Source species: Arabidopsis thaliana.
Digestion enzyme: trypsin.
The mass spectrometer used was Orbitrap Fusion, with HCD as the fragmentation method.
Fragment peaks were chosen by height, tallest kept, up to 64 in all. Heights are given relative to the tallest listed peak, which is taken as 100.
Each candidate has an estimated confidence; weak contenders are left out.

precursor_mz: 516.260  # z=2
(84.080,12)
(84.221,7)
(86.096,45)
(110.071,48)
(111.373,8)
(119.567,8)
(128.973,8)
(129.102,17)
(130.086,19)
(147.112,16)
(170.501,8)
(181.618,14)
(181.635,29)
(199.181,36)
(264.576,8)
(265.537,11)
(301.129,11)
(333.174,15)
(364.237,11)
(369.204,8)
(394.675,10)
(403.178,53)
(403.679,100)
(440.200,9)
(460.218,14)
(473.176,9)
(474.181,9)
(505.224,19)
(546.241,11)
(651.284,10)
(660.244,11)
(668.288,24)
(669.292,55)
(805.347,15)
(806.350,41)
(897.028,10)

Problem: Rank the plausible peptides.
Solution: LIHYGDGEK
Reliability: 0.99

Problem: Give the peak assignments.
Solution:
84.080: imm. K-NH3
86.096: imm. L/I
110.071: imm. H
129.102: y(1)-H2O
130.086: y(1)-NH3
147.112: y(1)
199.181: a(2)
301.129: internal HY
333.174: y(3)
364.237: b(3)
403.178: y(7)++
473.176: internal HYGD
505.224: y(5)
668.288: y(6)
805.347: y(7)

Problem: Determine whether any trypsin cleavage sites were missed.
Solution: Count: 0.